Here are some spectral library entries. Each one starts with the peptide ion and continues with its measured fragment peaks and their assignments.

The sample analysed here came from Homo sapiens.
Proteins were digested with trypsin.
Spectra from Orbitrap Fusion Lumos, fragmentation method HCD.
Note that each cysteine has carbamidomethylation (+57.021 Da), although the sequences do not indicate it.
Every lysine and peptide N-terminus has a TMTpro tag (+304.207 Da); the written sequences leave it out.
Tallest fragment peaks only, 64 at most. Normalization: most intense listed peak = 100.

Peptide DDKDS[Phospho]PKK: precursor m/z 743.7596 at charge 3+
110.07 : 16
136.06 : 20
152.06 : 8
175.12 : 27
179.17 : 11
230.17 : 37
232.18 : 18
233.18 : 44
272.17 : 16
305.21 : 57 tag ion
322.24 : 8
323.23 : 15
348.26 : 25
388.29 : 32
420.24 : 22 b1+
451.32 : 66 y1+
490.84 : 47 y3++
513.29 : 9
519.29 : 15
534.36 : 12
535.27 : 34 b2+
541.80 : 24 b4++
576.31 : 27 b5-H3PO4++
579.38 : 9
582.86 : 9 y5-H3PO4++
618.32 : 13
694.85 : 8
711.10 : 73 precursor-H3PO4+++
717.10 : 44
819.54 : 13
820.54 : 38
826.56 : 9
840.99 : 10 b7-H3PO4++
856.53 : 10 y7-H3PO4++
869.99 : 9
889.56 : 13
914.04 : 11
922.46 : 19
977.07 : 18
980.67 : 53 y3+
985.58 : 24
986.08 : 100
988.08 : 27
991.48 : 14
994.58 : 21
995.08 : 41
997.59 : 8
998.09 : 18
1035.07 : 9
1049.70 : 15 y4-H3PO4+
1064.59 : 11 b4-H2O+
1067.71 : 14
1082.60 : 41 b4+
1151.62 : 45 b5-H3PO4+
1520.83 : 8
1650.88 : 12
1792.99 : 16 y7-NH3+
1809.01 : 23
1811.01 : 60
1819.03 : 10
1823.05 : 21
1827.02 : 8
1829.02 : 18
1839.00 : 13
P(correct): 99%

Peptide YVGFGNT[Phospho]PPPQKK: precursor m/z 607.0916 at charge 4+
110.07 : 12
120.08 : 33 immonium F
136.08 : 11 immonium Y
149.04 : 6
153.10 : 14
167.06 : 6
167.08 : 6
175.12 : 9
177.10 : 7
181.10 : 12
181.58 : 18
221.08 : 19
225.04 : 26
230.17 : 15
233.18 : 7
238.08 : 6
239.09 : 19
252.13 : 20
255.11 : 8
278.15 : 18
280.13 : 7
295.10 : 5
299.06 : 12
305.21 : 34 tag ion
323.23 : 7
370.25 : 11 y4+++
388.29 : 21
396.60 : 5
402.60 : 38 y5+++
406.26 : 6
434.95 : 15 y6+++
440.28 : 13 a1+
442.31 : 17 y2++
451.32 : 39 y1+
462.63 : 6
468.28 : 43 b1+
490.76 : 5
506.34 : 14 y3++
513.27 : 8
547.80 : 6
554.87 : 84 y4++
567.35 : 27 b2+
579.38 : 6
603.40 : 100 y5++
624.37 : 54 b3+
651.92 : 19 y6++
743.44 : 16 a4+
770.90 : 7
771.44 : 23 b4+
828.46 : 18 b5+
942.50 : 25 b6+
947.60 : 5
948.60 : 12
950.61 : 5
951.61 : 8
952.61 : 8
954.61 : 8
982.53 : 7
1025.54 : 16 b7-H3PO4+
1044.65 : 7
1045.65 : 12
1048.66 : 8
1049.66 : 8
1108.73 : 8 y4+
P(correct): 99%